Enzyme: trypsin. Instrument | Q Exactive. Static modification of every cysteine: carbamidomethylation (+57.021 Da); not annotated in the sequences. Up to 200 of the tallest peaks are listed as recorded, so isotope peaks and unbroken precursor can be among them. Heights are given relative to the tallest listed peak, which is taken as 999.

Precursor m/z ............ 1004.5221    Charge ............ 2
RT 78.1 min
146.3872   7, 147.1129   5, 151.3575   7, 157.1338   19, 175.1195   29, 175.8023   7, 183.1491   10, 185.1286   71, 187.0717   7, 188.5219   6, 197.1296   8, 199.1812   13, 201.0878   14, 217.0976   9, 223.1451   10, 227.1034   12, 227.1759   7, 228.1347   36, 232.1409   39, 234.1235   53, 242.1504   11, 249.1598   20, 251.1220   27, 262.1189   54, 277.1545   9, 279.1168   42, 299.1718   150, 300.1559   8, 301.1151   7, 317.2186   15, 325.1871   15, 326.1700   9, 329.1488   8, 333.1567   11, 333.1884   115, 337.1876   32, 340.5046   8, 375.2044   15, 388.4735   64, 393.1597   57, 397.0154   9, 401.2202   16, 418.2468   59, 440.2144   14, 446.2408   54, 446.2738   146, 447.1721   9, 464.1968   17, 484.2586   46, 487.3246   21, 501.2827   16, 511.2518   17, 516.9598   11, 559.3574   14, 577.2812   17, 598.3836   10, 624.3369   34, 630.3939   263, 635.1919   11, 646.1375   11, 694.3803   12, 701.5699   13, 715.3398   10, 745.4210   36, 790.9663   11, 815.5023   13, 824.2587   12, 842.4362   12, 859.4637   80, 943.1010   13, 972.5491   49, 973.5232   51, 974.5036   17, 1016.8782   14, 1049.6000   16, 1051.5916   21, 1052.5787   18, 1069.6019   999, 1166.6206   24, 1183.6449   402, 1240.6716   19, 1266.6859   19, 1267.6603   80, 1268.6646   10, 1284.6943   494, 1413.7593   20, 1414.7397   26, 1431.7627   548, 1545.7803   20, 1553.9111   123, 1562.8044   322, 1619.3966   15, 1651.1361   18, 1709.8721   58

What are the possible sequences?
ALNFMFTNPLNDAIITGR [99%]

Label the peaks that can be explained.
175.12 -> y1+ | 232.14 -> y2+ | 333.19 -> y3+ | 446.27 -> y4+ | 559.36 -> y5+ | 630.39 -> y6+ | 745.42 -> y7+ | 859.46 -> y8+ | 972.55 -> y9+ | 1069.60 -> y10+ | 1183.64 -> y11+ | 1284.69 -> y12+ | 1431.76 -> y13+ | 1562.80 -> y14+ | 1709.87 -> y15+ | 185.13 -> b2+ | 299.17 -> b3+ | 446.24 -> b4+ | 577.28 -> b5+ | 842.44 -> y8-NH3+ | 1051.59 -> y10-H2O+ | 1052.58 -> y10-NH3+ | 1166.62 -> y11-NH3+ | 1266.69 -> y12-H2O+ | 1267.66 -> y12-NH3+ | 1413.76 -> y13-H2O+ | 1414.74 -> y13-NH3+ | 1545.78 -> y14-NH3+ | 157.13 -> a2+ | 418.25 -> a4+ | 187.07 -> internal DA | 199.18 -> internal II-CO | 227.18 -> internal II | 228.13 -> internal LN | 234.12 -> internal NF-CO | 251.12 -> internal FM-CO | 262.12 -> internal NF | 279.12 -> internal FM | 300.16 -> internal DAI | 301.12 -> internal NDA | 325.19 -> internal NPL | 375.20 -> internal LNF | 393.16 -> internal NFM | 440.21 -> internal PLND | 511.25 -> internal PLNDA | 624.34 -> internal PLNDAI | 1268.66 -> y12-NH3+ isotope

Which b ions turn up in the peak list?
b2, b3, b4 and b5.

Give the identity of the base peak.
The ion at m/z 1069.6019 is y10+, corresponding to the last 10 residues (PLNDAIITGR), charge 1+.

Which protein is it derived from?
Uncharacterized protein (FUT82_09000, A0A0B7GVG6, Treponema phagedenis), residues 138 to 155.

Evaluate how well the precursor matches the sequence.
Calculated m/z: 1004.5197; error: +2.4 ppm.